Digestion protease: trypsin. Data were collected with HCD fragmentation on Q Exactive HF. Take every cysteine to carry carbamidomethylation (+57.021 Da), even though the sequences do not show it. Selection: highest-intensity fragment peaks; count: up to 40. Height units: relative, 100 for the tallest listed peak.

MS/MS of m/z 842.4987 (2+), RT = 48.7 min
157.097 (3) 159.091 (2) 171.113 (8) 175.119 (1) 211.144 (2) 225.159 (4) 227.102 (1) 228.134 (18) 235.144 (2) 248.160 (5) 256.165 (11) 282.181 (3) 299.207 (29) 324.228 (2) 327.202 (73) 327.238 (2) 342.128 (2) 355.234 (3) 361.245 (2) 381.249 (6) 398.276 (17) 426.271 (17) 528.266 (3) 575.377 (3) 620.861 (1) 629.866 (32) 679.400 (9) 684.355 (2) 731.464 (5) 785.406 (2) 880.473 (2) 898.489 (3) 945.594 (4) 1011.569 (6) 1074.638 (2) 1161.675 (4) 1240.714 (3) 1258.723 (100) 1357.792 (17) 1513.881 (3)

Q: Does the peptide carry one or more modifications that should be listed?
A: Yes. On the peptide: hydroxyisobutyrylation on K9.

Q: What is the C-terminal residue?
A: Lysine, symbol K.

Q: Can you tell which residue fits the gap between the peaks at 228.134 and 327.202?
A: The peaks are 99.068 apart, matching valine (V) with residue mass 99.068.

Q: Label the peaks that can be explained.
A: {"157.097": "internal VG", "171.113": "b(2)+", "228.134": "b(3)+", "248.160": "y(2)+", "256.165": "internal VGV", "299.207": "a(4)+", "327.202": "b(4)+", "355.234": "internal VGVV", "361.245": "y(3)+", "398.276": "a(5)+", "426.271": "b(5)+", "528.266": "internal PSEK[hydroxyisobutyryl]", "575.377": "y(5)+", "620.861": "y(11)-H2O++", "629.866": "y(11)++", "679.400": "y(12)++", "684.355": "internal PSEK[hydroxyisobutyryl]GV", "731.464": "y(7)+", "945.594": "y(8)+", "1074.638": "y(9)+", "1161.675": "y(10)+", "1240.714": "y(11)-H2O+", "1258.723": "y(11)+", "1357.792": "y(12)+", "1513.881": "y(14)+"}

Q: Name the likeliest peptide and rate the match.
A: AVGVVPSEK[hydroxyisobutyryl]GVTLITK [probable]

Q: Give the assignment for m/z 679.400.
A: The peak at m/z 679.400 is y(12)++: the last 12 residues (VPSEKGVTLITK), charge 2+.

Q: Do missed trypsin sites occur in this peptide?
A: Zero missed sites.

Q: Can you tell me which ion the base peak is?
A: The annotation at m/z 1258.723 is y(11)+, which stands for the last 11 residues (PSEKGVTLITK), charge 1+.

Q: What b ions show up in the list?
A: b2, b3, b4 and b5.